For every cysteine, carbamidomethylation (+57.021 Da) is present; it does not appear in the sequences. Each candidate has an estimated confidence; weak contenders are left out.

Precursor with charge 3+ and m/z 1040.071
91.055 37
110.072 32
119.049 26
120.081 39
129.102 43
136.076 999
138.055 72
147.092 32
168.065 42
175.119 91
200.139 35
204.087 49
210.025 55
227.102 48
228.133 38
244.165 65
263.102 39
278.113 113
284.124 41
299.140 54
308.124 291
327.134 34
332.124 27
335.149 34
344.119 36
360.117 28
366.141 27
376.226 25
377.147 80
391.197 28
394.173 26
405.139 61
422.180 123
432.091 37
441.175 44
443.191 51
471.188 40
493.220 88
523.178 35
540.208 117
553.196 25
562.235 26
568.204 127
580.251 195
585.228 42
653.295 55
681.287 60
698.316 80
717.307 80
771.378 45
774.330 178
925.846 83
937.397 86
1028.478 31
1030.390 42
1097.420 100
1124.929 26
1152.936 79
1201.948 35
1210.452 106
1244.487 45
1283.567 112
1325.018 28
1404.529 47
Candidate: SGYYNLDGGNPEGCTQCFCYGHSASCR selected as M+1, 0.90
Chemical formula: C127H181N39O46S4
Share of listed intensity explained: 77%
Bonds covered: 17 of 26
From protein: Laminin subunit gamma-2 (LAMC2, Q13753)
Species: Homo sapiens
Precursor neutral mass: 3117.191 Da (M+1 peak)
Ion assignments:
136.076 → imm(Y)
308.124 → b3
580.251 → y5
774.330 → y7
568.204 → b5-NH3
422.180 → y3
540.208 → y9-H2O++
278.113 → internal YN
1210.452 → y21++
1097.420 → y9
175.119 → y1
493.220 → y4
937.397 → y8
925.846 → y15++
717.307 → y6
698.316 → b6
1152.936 → y20++
681.287 → b6-NH3
299.140 → internal YY-CO
443.191 → a4
227.102 → internal PE
1404.529 → y11
1244.487 → y10
441.175 → internal YYN
1030.390 → y17-NH3++
585.228 → b5
284.124 → internal PEG
471.188 → b4
120.081 → imm(F)
228.133 → internal NL
344.119 → internal DGGN
200.139 → internal NL-CO
1201.948 → y21-NH3++
335.149 → y2
327.134 → internal YY
110.072 → imm(H)
391.197 → internal YNL
562.235 → y5-H2O

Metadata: The sample is from Homo sapiens. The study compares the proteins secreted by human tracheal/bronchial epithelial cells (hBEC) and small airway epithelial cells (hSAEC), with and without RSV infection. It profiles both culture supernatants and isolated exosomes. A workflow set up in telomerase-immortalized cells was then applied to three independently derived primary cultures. Enzymatic digestion was performed using trypsin. The peptide ions were fragmented by HCD.